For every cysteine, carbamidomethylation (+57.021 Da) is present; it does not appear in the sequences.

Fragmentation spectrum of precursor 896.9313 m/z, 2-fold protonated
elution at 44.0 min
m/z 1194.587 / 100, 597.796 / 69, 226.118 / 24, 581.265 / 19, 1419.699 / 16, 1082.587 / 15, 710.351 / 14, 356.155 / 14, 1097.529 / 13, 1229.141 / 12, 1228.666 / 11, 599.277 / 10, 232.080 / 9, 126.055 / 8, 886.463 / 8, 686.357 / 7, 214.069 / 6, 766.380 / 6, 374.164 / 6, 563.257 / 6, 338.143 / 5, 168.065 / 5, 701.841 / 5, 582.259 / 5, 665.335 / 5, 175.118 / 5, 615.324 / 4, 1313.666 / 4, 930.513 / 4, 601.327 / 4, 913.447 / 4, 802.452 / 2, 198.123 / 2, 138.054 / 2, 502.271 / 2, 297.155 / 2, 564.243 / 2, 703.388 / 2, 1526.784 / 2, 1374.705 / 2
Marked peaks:
| m/z | ion |
|---|---|
| 175.12 | y_1 +R |
| 502.27 | y_4 +AQQ |
| 665.34 | y_5 +Y |
| 766.38 | y_6 +T |
| 913.45 | y_7 +F |
| 1097.53 | y_9 +PS |
| 1194.59 | y_10 +P |
| 597.80 | y_10²⁺ |
| 1419.70 | y_12 +PQ |
| 710.35 | y_12²⁺ |
| 374.16 | b_5 |
| 599.28 | b_7 +PQ |
| 701.84 | y_12-NH3²⁺ |
| 356.16 | b_5-H2O |
| 581.27 | b_7-H2O |
| 198.12 | internal PQ-CO |
| 226.12 | internal PQ |
Proposed peptide: AGTGSPQPPSFTYAQQR
Probability: 99%
Calculated mass: 1791.8540 Da; Precursor error: -3.3 ppm; Explained intensity: 71%; Protein match: Zyxin (ZYX, Q15942); Position in protein: 304-320; Species: Homo sapiens; Measured neutral mass: 1791.848 Da

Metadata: The biological source of the sample is Homo sapiens. Fragment ions were generated by HCD.